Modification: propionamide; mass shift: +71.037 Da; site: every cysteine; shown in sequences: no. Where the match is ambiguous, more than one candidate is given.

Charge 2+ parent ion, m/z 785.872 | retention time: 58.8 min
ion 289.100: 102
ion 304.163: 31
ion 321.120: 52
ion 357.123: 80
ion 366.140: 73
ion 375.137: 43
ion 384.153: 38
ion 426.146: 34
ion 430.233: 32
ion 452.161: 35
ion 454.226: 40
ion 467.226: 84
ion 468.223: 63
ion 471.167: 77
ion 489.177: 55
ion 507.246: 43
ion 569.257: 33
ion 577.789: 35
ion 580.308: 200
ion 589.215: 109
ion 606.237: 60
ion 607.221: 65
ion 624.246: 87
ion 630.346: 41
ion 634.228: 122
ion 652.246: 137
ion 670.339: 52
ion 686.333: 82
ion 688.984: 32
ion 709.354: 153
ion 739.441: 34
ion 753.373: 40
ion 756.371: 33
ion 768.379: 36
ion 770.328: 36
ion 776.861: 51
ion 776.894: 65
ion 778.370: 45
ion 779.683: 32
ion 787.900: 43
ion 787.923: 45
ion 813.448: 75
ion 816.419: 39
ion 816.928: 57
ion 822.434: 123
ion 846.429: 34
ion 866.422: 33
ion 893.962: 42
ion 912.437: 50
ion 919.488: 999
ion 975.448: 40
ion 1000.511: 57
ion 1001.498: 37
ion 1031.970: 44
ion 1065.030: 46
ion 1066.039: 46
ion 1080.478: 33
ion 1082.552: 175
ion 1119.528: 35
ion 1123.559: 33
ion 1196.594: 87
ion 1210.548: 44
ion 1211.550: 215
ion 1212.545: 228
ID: EACNYPLELYER
Conf.: 0.99
Next best: -
Mods: only the fixed ones; Monoisotopic mass: 1569.7133 Da; Protein match: Protein kinase C gamma type (PRKCG, P05129); Precursor neutral mass: 1569.729 Da; Order not fixed by the main ion series: E1-C3, E11-R12
What each peak is: 304.16 = y2 | 357.12 = b3-H2O | 375.14 = b3 | 452.16 = CNY internal | 467.23 = y3 | 471.17 = b4-H2O | 489.18 = b4 | 580.31 = y4 | 624.25 = a5 | 634.23 = b5-H2O | 652.25 = b5 | 709.35 = y5 | 776.86 = p-H2O^2 | 822.43 = y6 | 919.49 = y7 | 1082.55 = y8 | 1196.59 = y9

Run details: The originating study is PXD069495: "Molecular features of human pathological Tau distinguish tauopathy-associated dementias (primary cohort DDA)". Sample from Homo sapiens. Sample conditions: material: cerebral cortex; clinical group: chronic traumatic encephalopathy; extract: sarkosyl-insoluble fraction. The sample was digested using trypsin. Instrument used: timsTOF Pro.